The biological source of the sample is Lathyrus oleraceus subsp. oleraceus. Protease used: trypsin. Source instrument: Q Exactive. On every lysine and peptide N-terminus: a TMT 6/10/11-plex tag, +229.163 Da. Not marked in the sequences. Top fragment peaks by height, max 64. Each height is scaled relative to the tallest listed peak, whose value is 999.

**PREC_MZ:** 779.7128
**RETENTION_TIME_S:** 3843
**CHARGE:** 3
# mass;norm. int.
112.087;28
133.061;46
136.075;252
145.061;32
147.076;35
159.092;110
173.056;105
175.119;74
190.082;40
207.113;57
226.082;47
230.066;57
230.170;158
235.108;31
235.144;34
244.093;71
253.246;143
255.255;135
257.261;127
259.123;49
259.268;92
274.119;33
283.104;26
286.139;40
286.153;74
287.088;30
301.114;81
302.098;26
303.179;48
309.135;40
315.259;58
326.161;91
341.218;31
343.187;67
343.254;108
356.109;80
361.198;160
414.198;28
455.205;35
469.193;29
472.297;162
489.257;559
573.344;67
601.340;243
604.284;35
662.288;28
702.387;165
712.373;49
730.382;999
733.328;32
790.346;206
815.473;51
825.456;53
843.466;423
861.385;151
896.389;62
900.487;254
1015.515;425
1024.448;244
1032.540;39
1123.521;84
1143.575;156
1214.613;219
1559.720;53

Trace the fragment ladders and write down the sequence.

The neutral mass is 2336.117 Da for the 3+ precursor at m/z 779.7128.

The y-ion series, read from the C-terminus, with a start of 19.018 (water plus a proton):
y1 147.076: +128.058 = Q
y2 303.179: +156.103 = R
y3 489.257: +186.078 = W
y4 604.284: +115.027 = D
y5 733.328: +129.044 = E
y6 790.346: +57.018 = G
y7 861.385: +71.039 = A
y8 1024.448: +163.063 = Y
y9 1123.521: +99.073 = V
From the last y ion up to MH+: 1213.60 = an unread stretch

The b series goes from the N-terminus, and its starting value is a proton (1.007):
b1 343.254: +342.247 = L/I with the terminal +229.16
b2 472.297: +129.043 = E
b3 601.340: +129.043 = E
b4 730.382: +129.042 = E
b5 843.466: +113.084 = L/I
b6 900.487: +57.021 = G
b7 1015.515: +115.028 = D
b8 1143.575: +128.060 = Q
b9 1214.613: +71.038 = A

The match is the peptide IEEELGDQAVYAGEDWRQ. Its calculated mass is 2336.112 Da. The steps do not tell L from I, so the letters chosen there are not shown by the ladders.

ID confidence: firm, 99%
Fragment matches: 112.087 R-NH3 immonium, 136.075 Y immonium, 145.061 internal-GD-CO, 147.076 y1+, 159.092 W immonium, 173.056 internal-GD, 207.113 internal-YA-CO, 230.170 cleaved tag, 235.108 internal-YA, 244.093 internal-DQ, 286.139 internal-LGD, 286.153 y2-NH3+, 301.114 internal-GDQ, 302.098 internal-GED, 303.179 y2+, 315.259 a1+, 343.187 internal-WR, 343.254 b1+, 414.198 internal-LGDQ, 472.297 b2+, 489.257 y3+, 573.344 a3+, 601.340 b3+, 604.284 y4+, 702.387 a4+, 712.373 b4-H2O+, 730.382 b4+, 733.328 y5+, 790.346 y6+, 815.473 a5+, 825.456 b5-H2O+, 843.466 b5+, 861.385 y7+, 900.487 b6+, 1015.515 b7+, 1024.448 y8+, 1123.521 y9+, 1143.575 b8+, 1214.613 b9+